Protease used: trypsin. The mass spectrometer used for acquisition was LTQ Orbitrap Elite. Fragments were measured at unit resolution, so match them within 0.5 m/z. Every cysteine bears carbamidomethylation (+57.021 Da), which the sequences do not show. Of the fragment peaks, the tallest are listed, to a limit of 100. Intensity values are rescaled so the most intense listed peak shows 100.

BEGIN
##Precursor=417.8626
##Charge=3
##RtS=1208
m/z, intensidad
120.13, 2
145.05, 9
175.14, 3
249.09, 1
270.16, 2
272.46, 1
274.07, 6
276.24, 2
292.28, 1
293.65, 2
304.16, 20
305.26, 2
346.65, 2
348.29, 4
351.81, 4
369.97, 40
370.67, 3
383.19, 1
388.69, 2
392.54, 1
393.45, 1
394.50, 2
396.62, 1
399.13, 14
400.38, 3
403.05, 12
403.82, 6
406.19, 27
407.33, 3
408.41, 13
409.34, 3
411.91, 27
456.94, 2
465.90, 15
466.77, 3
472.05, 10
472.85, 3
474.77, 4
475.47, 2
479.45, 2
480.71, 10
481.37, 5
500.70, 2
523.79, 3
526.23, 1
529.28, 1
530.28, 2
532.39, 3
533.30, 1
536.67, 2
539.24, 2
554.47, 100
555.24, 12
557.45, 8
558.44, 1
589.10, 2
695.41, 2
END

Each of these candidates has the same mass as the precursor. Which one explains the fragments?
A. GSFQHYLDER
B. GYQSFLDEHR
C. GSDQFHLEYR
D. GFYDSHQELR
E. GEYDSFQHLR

A, namely GSFQHYLDER. b and y ions matched: 12 for A, 3 for B, 6 for C, 4 for D and 5 for E.

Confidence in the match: high, 99%
Fragment assignments: 554.47 (y8(2+)) | 369.97 (y8(3+)) | 411.91 (precursor-H2O(3+)) | 304.16 (y2) | 465.90 (b8-H2O(2+)) | 399.13 (y9(3+)) | 408.41 (b7-H2O(2+) or y6-NH3(2+)) | 403.05 (b4-NH3) | 480.71 (y7(2+)) | 472.05 (y7-H2O(2+) or y7-NH3(2+)) | 145.05 (b2) | 274.07 (b3-H2O) | 348.29 (y5(2+)) | 474.77 (b8(2+)) | 532.39 (y4) | 175.14 (y1) | 120.13 (imm. F) | 533.30 (y4 M+1)